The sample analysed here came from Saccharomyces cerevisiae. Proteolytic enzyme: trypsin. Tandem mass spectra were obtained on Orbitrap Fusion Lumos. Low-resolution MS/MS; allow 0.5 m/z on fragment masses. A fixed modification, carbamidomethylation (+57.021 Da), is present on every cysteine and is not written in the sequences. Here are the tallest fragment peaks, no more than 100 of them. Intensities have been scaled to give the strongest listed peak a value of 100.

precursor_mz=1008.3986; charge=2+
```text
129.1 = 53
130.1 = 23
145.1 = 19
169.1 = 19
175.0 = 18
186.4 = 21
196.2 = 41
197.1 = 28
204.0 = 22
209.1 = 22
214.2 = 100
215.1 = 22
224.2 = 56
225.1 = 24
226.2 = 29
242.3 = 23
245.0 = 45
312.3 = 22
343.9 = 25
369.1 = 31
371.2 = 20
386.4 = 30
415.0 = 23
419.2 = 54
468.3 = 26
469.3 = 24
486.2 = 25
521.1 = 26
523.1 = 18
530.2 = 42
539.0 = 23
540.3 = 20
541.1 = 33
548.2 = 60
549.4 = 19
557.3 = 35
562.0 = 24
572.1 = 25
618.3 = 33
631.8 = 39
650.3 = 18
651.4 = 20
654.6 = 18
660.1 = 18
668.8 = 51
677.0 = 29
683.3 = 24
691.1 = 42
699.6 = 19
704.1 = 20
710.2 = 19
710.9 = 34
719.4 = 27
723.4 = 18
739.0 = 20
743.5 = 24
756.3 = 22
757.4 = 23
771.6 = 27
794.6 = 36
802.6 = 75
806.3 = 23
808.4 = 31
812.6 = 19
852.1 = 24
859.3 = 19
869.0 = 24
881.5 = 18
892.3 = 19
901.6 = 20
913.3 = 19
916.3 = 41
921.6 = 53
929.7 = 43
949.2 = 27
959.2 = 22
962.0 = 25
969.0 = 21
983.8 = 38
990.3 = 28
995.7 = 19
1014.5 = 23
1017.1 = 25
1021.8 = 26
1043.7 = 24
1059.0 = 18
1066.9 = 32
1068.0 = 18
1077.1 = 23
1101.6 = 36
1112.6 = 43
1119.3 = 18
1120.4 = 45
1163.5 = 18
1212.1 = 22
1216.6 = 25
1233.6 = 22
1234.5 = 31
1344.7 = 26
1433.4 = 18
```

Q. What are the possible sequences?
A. QIEDAQNES[+79.9663]DEEETNGK
Probability: 99%

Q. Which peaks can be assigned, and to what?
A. 129.1 is y1-H2O | 204.0 is y2 | 214.2 is a2 | 224.2 is b2-H2O | 242.3 is b2 | 371.2 is b3 | 419.2 is y4 | 468.3 is b4-H2O | 486.2 is b4 | 540.3 is b5-NH3 | 548.2 is y5 | 549.4 is y5 isotope | 557.3 is b5 | 806.3 is y7 | 921.6 is y8 | 990.3 is y9-H3PO4 | 1112.6 is b10-H3PO4 | 1233.6 is y11-H3PO4

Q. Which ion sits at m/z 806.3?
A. m/z 806.3 represents y7, namely the last 7 residues (EEETNGK), charge 1+.